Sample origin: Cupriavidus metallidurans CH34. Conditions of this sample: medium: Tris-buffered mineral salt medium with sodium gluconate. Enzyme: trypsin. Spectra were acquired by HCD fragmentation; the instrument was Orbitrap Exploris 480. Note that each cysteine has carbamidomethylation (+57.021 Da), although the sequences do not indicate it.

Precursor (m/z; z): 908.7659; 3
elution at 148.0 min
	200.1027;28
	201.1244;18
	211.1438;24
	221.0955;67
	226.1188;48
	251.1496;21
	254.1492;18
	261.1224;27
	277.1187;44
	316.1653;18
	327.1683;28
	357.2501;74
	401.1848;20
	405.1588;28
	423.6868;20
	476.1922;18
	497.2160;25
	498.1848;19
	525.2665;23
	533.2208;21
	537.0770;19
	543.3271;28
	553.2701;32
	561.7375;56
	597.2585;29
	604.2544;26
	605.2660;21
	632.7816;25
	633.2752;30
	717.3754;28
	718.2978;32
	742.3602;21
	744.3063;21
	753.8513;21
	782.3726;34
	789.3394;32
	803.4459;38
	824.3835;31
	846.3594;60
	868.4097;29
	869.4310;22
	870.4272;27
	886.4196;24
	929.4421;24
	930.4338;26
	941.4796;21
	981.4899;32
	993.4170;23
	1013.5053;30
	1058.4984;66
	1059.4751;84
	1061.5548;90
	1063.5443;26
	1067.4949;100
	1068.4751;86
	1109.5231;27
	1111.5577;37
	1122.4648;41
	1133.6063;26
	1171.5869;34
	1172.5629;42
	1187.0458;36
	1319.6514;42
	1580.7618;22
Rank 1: APFCGANAGFEAAQLLERDDVASLAM
Chance of being right: 0.80
Runners-up: PAFCGANAGFEAAQLLERDDVASLAM - 0.10
The peaks leave doubt about the order of one residue pair.
Measured neutral mass: 2723.276 Da
Interpreted peaks (first sequence):
mz,ion
221.10,y2
316.17,b3
405.16,internal PFC
476.19,b4
533.22,b5
604.25,b6
718.30,b7
789.34,b8
846.36,b9
993.42,b10
1058.50,b20-H2O^2
1067.49,b20^2
1122.46,b11
1187.05,b23-H2O^2